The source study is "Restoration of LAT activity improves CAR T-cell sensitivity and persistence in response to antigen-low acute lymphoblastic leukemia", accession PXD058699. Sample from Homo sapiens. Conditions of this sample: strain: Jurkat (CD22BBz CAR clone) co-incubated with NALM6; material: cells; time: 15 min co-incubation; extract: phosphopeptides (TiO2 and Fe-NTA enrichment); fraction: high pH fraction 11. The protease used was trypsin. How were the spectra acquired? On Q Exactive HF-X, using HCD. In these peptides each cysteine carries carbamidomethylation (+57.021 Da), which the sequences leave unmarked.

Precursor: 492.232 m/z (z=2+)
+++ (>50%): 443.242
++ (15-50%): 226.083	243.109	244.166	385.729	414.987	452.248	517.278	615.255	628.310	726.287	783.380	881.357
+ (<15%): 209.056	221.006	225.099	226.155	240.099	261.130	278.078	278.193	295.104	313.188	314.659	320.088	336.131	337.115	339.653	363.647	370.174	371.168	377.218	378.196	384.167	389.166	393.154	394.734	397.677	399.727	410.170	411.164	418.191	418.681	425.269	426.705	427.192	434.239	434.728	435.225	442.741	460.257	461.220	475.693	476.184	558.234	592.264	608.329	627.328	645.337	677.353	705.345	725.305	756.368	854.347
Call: DR[Label:13C(6)]NS[Phospho]MLR[Label:13C(6)] 0.95
Bond coverage: 2 of 6; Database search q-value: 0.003; Source protein: Solute carrier family 12 member 6 (SLC12A6, Q9UHW9); Residues: 1020-1026; Measured neutral mass: 982.449 Da; Order not fixed by the main ion series: D1-N3, M5-R7
Fragment annotation:
261.13  b2-NH3
337.12  b5-NH3++
385.73  y6-H3PO4++
393.15  b6-H2O++
425.27  y3
443.24  prec-H3PO4++
461.22  b4-H3PO4
592.26  y4
608.33  y5-H3PO4
705.35  b6-H3PO4